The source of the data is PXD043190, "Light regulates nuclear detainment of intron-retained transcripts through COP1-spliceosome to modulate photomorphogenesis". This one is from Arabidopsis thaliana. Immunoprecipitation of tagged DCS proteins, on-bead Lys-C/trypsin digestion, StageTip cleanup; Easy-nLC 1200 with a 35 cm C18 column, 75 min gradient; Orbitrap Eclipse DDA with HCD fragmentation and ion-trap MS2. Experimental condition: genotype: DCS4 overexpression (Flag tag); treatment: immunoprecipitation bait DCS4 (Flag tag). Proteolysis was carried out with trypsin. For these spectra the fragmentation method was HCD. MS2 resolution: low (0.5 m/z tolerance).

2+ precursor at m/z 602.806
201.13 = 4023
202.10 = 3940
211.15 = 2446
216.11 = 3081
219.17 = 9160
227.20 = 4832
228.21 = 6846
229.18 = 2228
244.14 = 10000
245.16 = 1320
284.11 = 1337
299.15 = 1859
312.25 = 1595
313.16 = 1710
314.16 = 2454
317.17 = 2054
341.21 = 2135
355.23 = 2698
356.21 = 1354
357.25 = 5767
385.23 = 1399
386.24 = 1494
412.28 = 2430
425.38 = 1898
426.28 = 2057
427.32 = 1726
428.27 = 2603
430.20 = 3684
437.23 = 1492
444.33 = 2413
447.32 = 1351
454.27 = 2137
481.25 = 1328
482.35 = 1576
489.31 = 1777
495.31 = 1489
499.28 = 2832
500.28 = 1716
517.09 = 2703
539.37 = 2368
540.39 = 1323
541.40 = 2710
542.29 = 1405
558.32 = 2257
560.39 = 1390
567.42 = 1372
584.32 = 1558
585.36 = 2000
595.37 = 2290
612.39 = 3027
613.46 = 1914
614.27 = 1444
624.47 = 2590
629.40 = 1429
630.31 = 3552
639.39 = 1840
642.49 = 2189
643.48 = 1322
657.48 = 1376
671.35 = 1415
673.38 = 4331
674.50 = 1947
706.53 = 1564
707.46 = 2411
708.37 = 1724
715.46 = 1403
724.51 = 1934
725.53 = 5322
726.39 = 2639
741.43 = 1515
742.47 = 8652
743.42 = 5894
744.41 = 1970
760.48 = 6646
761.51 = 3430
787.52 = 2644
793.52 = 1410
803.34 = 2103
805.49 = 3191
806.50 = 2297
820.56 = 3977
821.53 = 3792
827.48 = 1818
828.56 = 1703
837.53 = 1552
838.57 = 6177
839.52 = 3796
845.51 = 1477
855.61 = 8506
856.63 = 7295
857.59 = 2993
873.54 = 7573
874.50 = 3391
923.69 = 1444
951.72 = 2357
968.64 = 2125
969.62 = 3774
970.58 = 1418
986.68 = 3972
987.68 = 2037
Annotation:
mz,ion
219.17,y2
761.51,y7
244.14,b2
357.25,b3
444.33,b4
558.32,b5
673.38,b6
760.48,b7
873.54,b8
986.68,b9
629.40,y6-H2O
227.20,b2-NH3
426.28,b4-H2O
216.11,a2
674.50,b6 isotope
874.50,b8 isotope
987.68,b9 isotope
Candidate: DQLSNDSILIS
Posterior probability: 0.99
Could also be: none close
Calculated monoisotopic mass: 1203.5983 Da; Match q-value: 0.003; Peptide ends: one end was not made by the enzyme; Residues the ladder does not order: D1-Q2, I10-S11